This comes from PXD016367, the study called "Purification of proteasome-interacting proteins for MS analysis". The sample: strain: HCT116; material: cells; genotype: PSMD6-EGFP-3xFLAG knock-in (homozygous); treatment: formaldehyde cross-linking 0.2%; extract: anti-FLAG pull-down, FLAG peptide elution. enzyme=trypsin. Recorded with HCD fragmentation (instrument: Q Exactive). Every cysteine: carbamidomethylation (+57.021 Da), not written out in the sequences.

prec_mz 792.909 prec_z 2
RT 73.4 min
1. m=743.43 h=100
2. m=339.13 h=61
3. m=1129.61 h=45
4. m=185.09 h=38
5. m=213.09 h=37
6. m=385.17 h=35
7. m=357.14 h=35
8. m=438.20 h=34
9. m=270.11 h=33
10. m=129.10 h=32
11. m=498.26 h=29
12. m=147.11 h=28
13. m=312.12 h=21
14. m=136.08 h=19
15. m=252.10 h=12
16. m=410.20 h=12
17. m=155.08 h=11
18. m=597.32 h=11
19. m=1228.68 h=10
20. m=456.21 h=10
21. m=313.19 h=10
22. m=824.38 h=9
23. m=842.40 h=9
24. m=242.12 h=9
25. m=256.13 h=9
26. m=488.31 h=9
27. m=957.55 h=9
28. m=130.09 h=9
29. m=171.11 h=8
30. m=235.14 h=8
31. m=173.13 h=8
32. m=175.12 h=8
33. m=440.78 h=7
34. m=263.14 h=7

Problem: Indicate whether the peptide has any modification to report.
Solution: No reportable modification.

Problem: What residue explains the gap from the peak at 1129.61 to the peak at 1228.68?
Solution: The step is 99.07; valine (V) has residue mass 99.07 and matches it.

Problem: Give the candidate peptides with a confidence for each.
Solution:
- DPGSVGDTIPSAELVK [0.99]

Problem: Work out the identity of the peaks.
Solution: y7 (743.43), b4-H2O (339.13), y11 (1129.61), a2 (185.09), b2 (213.09), PSAE internal (385.17), b4 (357.14), b5-H2O (438.20), b3 (270.11), y1-H2O (129.10), PSAEL internal (498.26), y1 (147.11), b3-H2O (252.10), PG internal (155.08), PSAELV internal (597.32), y12 (1228.68), b5 (456.21), b9-H2O (824.38), b9 (842.40), a3 (242.12), PSA internal (256.13), y4 (488.31), y9 (957.55), y1-NH3 (130.09)